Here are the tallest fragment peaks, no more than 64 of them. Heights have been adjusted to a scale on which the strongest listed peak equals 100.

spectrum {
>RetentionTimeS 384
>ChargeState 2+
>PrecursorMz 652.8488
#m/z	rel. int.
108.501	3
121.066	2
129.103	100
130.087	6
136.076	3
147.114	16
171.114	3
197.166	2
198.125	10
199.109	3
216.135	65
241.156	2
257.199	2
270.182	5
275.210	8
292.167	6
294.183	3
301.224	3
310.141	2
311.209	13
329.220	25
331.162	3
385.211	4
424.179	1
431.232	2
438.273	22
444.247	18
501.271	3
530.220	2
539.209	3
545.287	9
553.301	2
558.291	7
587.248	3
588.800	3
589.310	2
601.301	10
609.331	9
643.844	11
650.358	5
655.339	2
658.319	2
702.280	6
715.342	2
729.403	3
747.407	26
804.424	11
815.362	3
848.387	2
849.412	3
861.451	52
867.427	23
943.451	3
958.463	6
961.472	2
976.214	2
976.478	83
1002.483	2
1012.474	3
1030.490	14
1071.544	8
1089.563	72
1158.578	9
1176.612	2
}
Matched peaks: y1-H2O at 129.10; y1-NH3 at 130.09; immonium Y at 136.08; y1 at 147.11; b2-H2O at 198.13; b2-NH3 at 199.11; b2 at 216.14; y2-H2O at 257.20; y2 at 275.21; YK internal at 292.17; a3 at 301.22; PPD internal at 310.14; b3-H2O at 311.21; b3 at 329.22; y8^2 at 431.23; y3 at 438.27; b4 at 444.25; b5 at 501.27; y10^2 at 545.29; y4 at 553.30; b6 at 558.29; PPDYK internal at 601.30; y11^2 at 609.33; parent-H2O^2 at 643.84; y5 at 650.36; b7 at 655.34; y6-H2O at 729.40; y6 at 747.41; y7 at 804.42; b9-H2O at 849.41; y8 at 861.45; b9 at 867.43; y9-H2O at 958.46; y9 at 976.48; b10-H2O at 1012.47; b10 at 1030.49; y10-H2O at 1071.54; y10 at 1089.56; b11 at 1158.58
Proposed peptide: SKIDGGPPDYKK
Confidence: 0.99
Mods: none; Explained intensity: 91%; Bond coverage: 11 of 11; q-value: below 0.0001; Protein match: Sulfite reductase (NADPH) (DEACI_0669, A0A8S0X3E4); Residues: 2-13; Neutral mass: 1303.683 Da; Residues whose order the peaks leave open: none

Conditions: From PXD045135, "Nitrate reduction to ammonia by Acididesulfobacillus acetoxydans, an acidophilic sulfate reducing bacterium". Sample: Acididesulfobacillus acetoxydans. Conditions of this sample: strain: DSM 29876; material: cells; medium: anoxic basal medium with glycerol and yeast extract; time: mid-exponential phase; treatment: nitrate as electron acceptor (20 mM nitrate). The sample was digested using trypsin. MS/MS on Orbitrap Exploris 480, fragmentation by HCD.